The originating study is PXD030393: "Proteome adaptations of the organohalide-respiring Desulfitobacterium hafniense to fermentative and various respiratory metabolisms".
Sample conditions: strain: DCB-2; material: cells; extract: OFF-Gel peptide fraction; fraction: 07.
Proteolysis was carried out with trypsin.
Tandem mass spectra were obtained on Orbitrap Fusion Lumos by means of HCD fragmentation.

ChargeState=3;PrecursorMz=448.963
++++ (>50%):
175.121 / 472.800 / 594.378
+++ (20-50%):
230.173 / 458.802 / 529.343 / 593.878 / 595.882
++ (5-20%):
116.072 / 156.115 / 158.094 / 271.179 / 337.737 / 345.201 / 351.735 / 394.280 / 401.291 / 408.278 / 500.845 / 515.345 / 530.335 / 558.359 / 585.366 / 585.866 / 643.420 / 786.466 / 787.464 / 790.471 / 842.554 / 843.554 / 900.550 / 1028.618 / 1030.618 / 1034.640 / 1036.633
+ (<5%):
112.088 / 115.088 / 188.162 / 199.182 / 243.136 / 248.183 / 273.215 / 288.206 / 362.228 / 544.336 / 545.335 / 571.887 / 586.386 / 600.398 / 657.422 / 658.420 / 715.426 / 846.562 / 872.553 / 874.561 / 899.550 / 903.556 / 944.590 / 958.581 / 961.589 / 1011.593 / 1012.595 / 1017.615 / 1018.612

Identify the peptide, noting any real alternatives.
(tmt)-DK(tmt)LELLR
Probability correct: 0.99

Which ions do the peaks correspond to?
112.088: imm. R-NH3, 158.094: y1-NH3, 175.121: y1, 230.173: tag ion, 243.136: internal LE, 271.179: y2-NH3, 288.206: y2, 345.201: b1, 351.735: b2++, 401.291: y3, 408.278: b3++, 472.800: b4++, 500.845: y6++, 529.343: b5++, 530.335: y4, 600.398: internal K(tmt)LE, 643.420: y5, 944.590: b4

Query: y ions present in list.
y1, y2, y3, y4, y5 and y6.